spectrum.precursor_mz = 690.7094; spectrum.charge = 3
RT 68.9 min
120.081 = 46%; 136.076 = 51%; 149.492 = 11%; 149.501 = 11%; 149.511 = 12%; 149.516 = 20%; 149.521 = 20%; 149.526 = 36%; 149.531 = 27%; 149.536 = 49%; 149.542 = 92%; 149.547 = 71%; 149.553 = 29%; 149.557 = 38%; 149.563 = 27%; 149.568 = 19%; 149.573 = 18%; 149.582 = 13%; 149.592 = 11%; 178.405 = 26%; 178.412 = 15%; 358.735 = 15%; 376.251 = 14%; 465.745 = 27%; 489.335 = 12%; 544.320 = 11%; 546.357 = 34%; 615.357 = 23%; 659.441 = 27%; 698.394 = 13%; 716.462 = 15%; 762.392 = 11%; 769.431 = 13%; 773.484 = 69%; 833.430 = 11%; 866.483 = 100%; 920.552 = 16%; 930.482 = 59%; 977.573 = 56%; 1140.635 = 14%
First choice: [TMTpro]-ALGIGGFGYPAM[Oxidation]AAINAR
Confidence: very high
Elemental formula: C87[13C]7H149N23[15N]2O25S
Backbone bonds with an ion: 13 of 17
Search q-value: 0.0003
Source protein: Protein disulfide-isomerase A6 (PDIA6, Q15084)
Protein positions: 348-365
Taxon: Homo sapiens
Measured neutral mass: 2069.106 Da
Specificity: one end was not made by the enzyme
Order not shown by the fragments: A14-R18
Peaks accounted for: 866.483 = y9-CH4SO; 773.484 = b6; 930.482 = y9; 977.573 = b8; 136.076 = Y immonium; 120.081 = F immonium; 546.357 = b3; 465.745 = y9++; 659.441 = b4; 615.357 = y6; 920.552 = b7; 716.462 = b5; 1140.635 = b9; 376.251 = b1; 769.431 = y8-CH4SO; 698.394 = y7-CH4SO; 489.335 = b2; 544.320 = y5; 833.430 = y8; 762.392 = y7

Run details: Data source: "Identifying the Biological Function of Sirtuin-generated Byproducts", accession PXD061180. The origin of the sample is Homo sapiens. Experimental condition: strain: HCT116; material: cell lysate; extract: soluble fraction after 48-58 °C heat gradient; multiplexed treatments: water control, O-acetyl-ADP-ribose, ADP-ribose, nicotinamide, NAD, AMP (1 mM each). Enzyme used for proteolysis: trypsin. MS2 spectra: HCD, acquired on Orbitrap Fusion Lumos.